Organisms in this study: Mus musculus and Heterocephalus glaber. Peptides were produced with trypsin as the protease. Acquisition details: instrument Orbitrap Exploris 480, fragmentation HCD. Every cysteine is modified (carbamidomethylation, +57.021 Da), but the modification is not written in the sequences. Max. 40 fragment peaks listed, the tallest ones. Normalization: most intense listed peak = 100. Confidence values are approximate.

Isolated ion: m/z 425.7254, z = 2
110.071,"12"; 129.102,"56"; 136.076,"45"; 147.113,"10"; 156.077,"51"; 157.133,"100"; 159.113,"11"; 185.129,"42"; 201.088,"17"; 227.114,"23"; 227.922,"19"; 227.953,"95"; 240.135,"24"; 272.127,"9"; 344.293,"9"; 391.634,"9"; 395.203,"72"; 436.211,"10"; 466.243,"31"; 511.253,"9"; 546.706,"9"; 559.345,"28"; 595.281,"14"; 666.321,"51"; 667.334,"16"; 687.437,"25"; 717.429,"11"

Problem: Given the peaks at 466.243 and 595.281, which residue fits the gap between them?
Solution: Observed difference: 129.038. Matching residue: glutamate (E). Residue mass: 129.043.

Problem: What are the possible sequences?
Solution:
  AIAEAPAAH (99%)

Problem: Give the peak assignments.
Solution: 157.133 = a2, 395.203 = y4, 666.321 = y7, 156.077 = y1, 185.129 = b2, 466.243 = y5, 240.135 = internal APA, 227.114 = y2, 201.088 = internal AE, 595.281 = y6, 110.071 = imm. H

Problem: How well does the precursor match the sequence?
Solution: +2.1 ppm, based on a calculated m/z of 425.7245.